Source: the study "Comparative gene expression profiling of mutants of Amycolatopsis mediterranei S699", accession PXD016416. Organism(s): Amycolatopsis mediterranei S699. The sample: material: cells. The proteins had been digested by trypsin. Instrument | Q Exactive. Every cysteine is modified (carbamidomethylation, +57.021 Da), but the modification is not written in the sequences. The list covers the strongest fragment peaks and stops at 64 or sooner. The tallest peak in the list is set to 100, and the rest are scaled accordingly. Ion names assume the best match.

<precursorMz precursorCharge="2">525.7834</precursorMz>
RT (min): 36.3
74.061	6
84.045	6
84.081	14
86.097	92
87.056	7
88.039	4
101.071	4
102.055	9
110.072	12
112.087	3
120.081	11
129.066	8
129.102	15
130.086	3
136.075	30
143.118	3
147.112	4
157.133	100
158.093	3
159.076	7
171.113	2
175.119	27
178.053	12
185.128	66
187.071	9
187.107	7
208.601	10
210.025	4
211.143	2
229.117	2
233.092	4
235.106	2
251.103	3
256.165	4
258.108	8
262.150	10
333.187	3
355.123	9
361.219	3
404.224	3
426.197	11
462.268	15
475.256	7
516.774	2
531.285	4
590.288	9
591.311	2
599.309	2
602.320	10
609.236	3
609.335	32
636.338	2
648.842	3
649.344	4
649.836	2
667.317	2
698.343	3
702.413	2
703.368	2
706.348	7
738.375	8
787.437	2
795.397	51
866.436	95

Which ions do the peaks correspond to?
74.061 -> Imm-T | 84.045 -> Imm-E-H2O | 86.097 -> Imm-L/I | 101.071 -> int. AG-CO | 102.055 -> Imm-E | 112.087 -> Imm-R-NH3 | 120.081 -> Imm-F | 129.066 -> int. AG | 157.133 -> a2 | 158.093 -> y1-NH3 | 159.076 -> int. GE-CO | 175.119 -> y1 | 185.128 -> b2 | 187.071 -> int. GE | 187.107 -> int. VS | 256.165 -> b3 | 258.108 -> int. AGE | 262.150 -> y2 | 361.219 -> y3 | 462.268 -> y4 | 516.774 -> p-H2O 2+ | 609.335 -> y5 | 738.375 -> y6 | 795.397 -> y7 | 866.436 -> y8

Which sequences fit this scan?
ALAGEFTVSR, 99%

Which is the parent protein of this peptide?
GntR family transcriptional regulator (RAM_44055, A0A9R0UDY9), residues 49 to 58.

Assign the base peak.
m/z 157.133 is identified as a2, representing the first 2 residues (AL), charge 1+, minus CO.

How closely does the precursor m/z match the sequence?
Theory gives m/z 525.7826; the error is then +1.6 ppm.

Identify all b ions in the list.
b2 and b3.